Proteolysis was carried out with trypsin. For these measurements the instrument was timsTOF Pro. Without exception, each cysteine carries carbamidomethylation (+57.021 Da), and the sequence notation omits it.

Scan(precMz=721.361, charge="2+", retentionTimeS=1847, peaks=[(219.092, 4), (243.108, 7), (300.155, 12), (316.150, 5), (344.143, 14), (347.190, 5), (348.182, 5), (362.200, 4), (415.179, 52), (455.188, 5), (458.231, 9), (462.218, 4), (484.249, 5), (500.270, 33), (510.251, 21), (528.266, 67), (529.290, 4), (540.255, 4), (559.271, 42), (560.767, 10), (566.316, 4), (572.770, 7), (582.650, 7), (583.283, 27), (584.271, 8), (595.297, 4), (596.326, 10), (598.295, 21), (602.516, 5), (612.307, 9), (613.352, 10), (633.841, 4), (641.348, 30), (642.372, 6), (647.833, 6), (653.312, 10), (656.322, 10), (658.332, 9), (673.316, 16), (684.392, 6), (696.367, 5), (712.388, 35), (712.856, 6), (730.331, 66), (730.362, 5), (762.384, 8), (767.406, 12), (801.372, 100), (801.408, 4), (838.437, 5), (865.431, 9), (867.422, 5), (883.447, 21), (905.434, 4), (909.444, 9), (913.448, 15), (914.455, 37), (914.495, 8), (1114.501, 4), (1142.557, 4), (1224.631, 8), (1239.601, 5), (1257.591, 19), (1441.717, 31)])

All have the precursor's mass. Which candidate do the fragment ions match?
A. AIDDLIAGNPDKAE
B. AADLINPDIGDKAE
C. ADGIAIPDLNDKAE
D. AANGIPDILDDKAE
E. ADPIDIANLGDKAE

A (AIDDLIAGNPDKAE).

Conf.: very high
Annotated peaks: 347.190 = y3, 462.218 = y4, 559.271 = y5, 673.316 = y6, 730.331 = y7, 801.372 = y8, 914.455 = y9, 1142.557 = y11, 1257.591 = y12, 300.155 = b3, 415.179 = b4, 528.266 = b5, 641.348 = b6, 712.388 = b7, 883.447 = b9, 612.307 = b12(2+), 647.833 = b13(2+), 510.251 = b5-H2O, 865.431 = b9-H2O, 500.270 = a5, 613.352 = a6, 684.392 = a7, 712.856 = p-NH3(2+), 1441.717 = p, 243.108 = int. AGN, 344.143 = int. IDD